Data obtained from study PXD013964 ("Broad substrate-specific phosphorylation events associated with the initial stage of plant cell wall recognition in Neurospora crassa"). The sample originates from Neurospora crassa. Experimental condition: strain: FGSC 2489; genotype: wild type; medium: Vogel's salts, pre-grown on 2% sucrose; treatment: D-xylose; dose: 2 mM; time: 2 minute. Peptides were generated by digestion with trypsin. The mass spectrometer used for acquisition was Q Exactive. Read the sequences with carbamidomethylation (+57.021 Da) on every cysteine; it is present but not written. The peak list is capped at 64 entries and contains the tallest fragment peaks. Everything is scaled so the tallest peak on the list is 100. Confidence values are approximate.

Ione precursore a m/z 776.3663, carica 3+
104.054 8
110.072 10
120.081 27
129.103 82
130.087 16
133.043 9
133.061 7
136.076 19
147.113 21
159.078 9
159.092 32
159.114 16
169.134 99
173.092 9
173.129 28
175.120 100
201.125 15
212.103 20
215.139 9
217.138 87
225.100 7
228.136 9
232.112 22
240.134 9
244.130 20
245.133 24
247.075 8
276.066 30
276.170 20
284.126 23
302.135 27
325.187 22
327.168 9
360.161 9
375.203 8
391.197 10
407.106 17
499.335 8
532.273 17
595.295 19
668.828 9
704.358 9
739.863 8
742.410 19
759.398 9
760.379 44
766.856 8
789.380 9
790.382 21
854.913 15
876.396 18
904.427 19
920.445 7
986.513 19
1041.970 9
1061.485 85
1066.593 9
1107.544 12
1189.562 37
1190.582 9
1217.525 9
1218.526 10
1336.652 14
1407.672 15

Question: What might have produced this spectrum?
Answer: IMDCVETAAFKGQSQEEIDR
Assignment confidence: 0.90

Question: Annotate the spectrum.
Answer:
175.120: y1
532.273: y4
789.380: y6
876.396: y7
1061.485: y9
1189.562: y10
595.295: y10++
1336.652: y11
668.828: y11++
1407.672: y12
704.358: y12++
739.863: y13++
790.382: y14++
854.913: y15++
904.427: y16++
1041.970: y18++
245.133: b2
360.161: b3
217.138: a2
173.092: int TA
244.130: int TAA
247.075: int MD
276.066: int DC
276.170: int FK
284.126: int ETA-H2O
302.135: int ETA
391.197: int TAAF
407.106: int MDC
104.054: M immonium
120.081: F immonium
133.043: C(cam) immonium

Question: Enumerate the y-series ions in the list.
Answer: y1, y4, y6, y7, y9, y10, y11, y12, y13, y14, y15, y16 and y18.

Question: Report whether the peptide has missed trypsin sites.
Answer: The missed-cleavage count is 1, with no cut after K11.

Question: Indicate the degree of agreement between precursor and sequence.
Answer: The m/z calculates to 776.3596, so the error is +8.6 ppm.